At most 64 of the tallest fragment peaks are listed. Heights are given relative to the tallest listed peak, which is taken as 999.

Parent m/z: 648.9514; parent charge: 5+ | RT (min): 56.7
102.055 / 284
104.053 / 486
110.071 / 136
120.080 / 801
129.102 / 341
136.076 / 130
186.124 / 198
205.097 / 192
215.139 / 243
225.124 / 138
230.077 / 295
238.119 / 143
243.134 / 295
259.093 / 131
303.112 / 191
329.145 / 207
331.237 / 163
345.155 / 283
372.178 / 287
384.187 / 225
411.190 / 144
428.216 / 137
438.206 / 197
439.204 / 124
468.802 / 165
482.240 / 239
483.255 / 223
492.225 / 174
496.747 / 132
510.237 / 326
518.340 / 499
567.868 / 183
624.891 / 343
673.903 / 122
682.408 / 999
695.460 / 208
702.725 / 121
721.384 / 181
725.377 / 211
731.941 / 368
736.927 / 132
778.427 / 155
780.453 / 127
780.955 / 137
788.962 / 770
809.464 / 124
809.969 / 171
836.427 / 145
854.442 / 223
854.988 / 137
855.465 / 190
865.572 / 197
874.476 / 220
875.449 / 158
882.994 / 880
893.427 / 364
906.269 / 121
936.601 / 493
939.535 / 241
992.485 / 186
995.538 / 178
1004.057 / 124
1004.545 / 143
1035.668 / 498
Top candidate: FGFSAPGTQVLEELGMNVDNVVAAVHKVLAK (confidence 99%)
PTMs: none
Monoisotopic mass: 3239.7013 Da
Precursor error: +6.0 ppm
Share of listed intensity explained: 79%
Bonds covered: 18 of 30
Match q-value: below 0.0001
From protein: Transketolase (Amuc_0530, B2UNZ8)
Organism: Akkermansia muciniphila
Residues the ladder does not order: F1-G2, F3-S4, P6-Q9, L11-E12, G15-M16, A24-V25, H26-V28, L29-K31
Fragment matches: [(682.41, "y13++"), (882.99, "y17++"), (120.08, "F immonium"), (788.96, "y15++"), (518.34, "y10++"), (1035.67, "y10"), (936.60, "y9"), (104.05, "M immonium"), (731.94, "y14++"), (893.43, "b9"), (624.89, "y12++"), (129.10, "y1-H2O"), (510.24, "b5"), (243.13, "internal LE"), (230.08, "internal DN"), (372.18, "internal LEE"), (102.06, "E immonium"), (215.14, "internal LE-CO"), (939.54, "y18++"), (482.24, "a5"), (384.19, "internal PGTQ"), (483.26, "internal PGTQV"), (874.48, "y17-NH3++"), (695.46, "y6"), (329.15, "internal NVD"), (865.57, "y8"), (205.10, "b2"), (303.11, "internal GMN"), (992.49, "b10"), (567.87, "y11++"), (995.54, "y19-NH3++"), (492.23, "b5-H2O"), (468.80, "y9++"), (331.24, "y3"), (225.12, "internal LE-H2O"), (428.22, "internal VDNV"), (780.96, "y15-NH3++ isotope"), (110.07, "H immonium"), (259.09, "internal EE"), (780.45, "y15-NH3++"), (439.20, "b4"), (1004.06, "y19++"), (673.90, "y13-NH3++")]

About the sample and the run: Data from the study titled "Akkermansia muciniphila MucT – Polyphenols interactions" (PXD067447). The origin of the sample is Akkermansia muciniphila ATCC BAA-835. Experimental condition: strain: MucT (ATCC BAA-835); material: cells; medium: basal medium; treatment: vehicle control; time: 21 h. The proteins underwent trypsin digestion. Which instrument and fragmentation? Orbitrap Exploris 480 and HCD.